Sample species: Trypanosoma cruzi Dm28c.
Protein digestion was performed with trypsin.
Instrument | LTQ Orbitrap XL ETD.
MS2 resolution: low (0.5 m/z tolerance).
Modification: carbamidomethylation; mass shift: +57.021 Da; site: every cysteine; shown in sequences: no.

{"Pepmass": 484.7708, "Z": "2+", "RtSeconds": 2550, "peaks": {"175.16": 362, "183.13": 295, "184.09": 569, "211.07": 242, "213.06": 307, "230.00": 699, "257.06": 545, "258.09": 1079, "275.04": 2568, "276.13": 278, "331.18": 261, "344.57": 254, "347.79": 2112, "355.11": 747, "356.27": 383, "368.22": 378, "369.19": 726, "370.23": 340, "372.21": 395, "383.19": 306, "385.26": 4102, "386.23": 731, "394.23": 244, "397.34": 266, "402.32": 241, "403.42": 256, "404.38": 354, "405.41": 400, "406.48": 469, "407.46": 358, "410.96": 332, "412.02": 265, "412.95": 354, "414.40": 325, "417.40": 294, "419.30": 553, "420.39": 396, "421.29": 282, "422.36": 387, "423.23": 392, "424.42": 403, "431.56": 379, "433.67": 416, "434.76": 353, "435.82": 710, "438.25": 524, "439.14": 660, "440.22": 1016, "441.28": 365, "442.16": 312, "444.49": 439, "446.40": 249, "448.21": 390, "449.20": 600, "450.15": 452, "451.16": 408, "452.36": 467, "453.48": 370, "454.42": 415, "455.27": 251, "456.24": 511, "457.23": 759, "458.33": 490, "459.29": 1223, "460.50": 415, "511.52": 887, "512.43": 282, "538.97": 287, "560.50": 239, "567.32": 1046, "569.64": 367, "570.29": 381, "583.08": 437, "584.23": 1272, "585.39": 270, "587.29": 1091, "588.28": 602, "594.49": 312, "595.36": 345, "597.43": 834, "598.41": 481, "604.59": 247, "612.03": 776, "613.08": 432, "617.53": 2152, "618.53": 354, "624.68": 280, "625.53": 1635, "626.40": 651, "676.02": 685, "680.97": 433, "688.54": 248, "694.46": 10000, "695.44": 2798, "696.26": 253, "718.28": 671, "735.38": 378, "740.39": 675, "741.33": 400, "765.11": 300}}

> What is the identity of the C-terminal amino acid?
R, that is, arginine.

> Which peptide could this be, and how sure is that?
CNPIVPLR
Reliability: high

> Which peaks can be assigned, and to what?
175.16 y_1
257.06 b_2-H2O
258.09 b_2-NH3
275.04 b_2
347.79 y_6²⁺
355.11 b_3-NH3
372.21 b_3
385.26 y_3
386.23 y_3 13C
567.32 b_5-NH3
584.23 b_5
585.39 b_5 13C
597.43 y_5
694.46 y_6
695.44 y_6 13C

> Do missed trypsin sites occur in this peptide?
Missed cleavages: none.

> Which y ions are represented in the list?
y1, y3, y5 and y6.

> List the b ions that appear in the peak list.
b2, b3 and b5.